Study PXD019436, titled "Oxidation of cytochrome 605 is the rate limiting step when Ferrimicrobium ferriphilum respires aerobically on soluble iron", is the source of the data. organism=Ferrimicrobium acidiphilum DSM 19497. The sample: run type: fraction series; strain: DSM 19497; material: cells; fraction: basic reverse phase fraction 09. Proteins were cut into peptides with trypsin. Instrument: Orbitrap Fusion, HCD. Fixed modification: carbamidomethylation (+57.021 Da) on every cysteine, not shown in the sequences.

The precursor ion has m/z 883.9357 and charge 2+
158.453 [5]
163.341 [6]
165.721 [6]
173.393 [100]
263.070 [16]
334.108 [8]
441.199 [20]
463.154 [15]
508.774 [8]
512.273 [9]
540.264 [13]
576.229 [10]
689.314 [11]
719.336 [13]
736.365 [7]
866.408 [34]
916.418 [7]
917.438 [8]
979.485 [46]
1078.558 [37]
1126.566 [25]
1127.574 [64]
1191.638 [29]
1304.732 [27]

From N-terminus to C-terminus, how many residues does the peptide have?
Residues: 15.

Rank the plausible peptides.
M(+15.99)DAELLVIFVNESDR [99%]

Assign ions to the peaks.
719.336 y6
866.408 y7
979.485 y8
1078.558 y9
1191.638 y10
1304.732 y11
263.070 b2
334.108 b3
463.154 b4
576.229 b5
689.314 b6

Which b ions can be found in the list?
b2, b3, b4, b5 and b6.